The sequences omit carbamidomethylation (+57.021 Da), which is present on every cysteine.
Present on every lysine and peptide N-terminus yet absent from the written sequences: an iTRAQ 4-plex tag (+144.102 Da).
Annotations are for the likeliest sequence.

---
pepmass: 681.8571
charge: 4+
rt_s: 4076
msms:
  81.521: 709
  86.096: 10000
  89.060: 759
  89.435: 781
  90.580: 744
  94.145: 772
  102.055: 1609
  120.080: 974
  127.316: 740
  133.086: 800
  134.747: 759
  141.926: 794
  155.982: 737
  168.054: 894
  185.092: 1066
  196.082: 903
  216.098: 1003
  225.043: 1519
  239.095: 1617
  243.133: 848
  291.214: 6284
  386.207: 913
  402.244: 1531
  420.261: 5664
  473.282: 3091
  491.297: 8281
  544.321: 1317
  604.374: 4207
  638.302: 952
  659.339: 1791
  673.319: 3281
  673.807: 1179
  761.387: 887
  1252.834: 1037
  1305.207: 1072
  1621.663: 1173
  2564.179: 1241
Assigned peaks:
- 86.10: imm L/I
- 102.06: imm E
- 216.10: internal TN
- 243.13: internal LE
- 291.21: y1+
- 402.24: y2-H2O+
- 420.26: y2+
- 473.28: b3+
- 491.30: y3+
- 544.32: b4+
- 604.37: y4+
- 659.34: b5+
Hits: {"SLQADTTNTDTALTTLEEALAEK": "fairly confident, 90%"}
Modifications: only the fixed ones | Precursor mass error: +1.3 ppm | Matched intensity: 63% | Cleavages seen: 7 of 22 | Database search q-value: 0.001 | Stretches of unproven order: S1-Q3, T6-A19

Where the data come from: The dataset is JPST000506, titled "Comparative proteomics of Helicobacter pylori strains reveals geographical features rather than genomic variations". The sample: organism: Helicobacter pylori. Digestion was done with trypsin.